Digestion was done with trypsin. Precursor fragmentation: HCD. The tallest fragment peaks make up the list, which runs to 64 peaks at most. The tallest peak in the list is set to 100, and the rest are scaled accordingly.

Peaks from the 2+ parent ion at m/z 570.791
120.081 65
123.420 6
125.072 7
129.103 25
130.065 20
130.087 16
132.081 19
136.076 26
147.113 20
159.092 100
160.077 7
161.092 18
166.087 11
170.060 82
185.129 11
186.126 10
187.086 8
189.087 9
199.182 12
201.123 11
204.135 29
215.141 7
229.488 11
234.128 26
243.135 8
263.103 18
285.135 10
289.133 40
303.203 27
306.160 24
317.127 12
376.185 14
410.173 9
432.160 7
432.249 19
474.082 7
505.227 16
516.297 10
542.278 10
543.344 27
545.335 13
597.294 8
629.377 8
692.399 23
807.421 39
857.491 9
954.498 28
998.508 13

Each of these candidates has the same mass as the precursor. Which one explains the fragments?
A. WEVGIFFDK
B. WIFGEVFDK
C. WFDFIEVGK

Choose C, WFDFIEVGK. Ion matches (b and y): 2 for A, 2 for B and 8 for C.

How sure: 99%
Peaks accounted for: 147.11 (y1), 204.14 (y2), 303.20 (y3), 432.25 (y4), 545.34 (y5), 692.40 (y6), 807.42 (y7), 954.50 (y8), 129.10 (y1-H2O), 130.09 (y1-NH3), 186.13 (y2-H2O), 306.16 (a2), 215.14 (internal-IE-CO), 243.14 (internal-IE), 263.10 (internal-FD), 376.19 (internal-DFI), 410.17 (internal-FDF), 120.08 (immonium F), 159.09 (immonium W)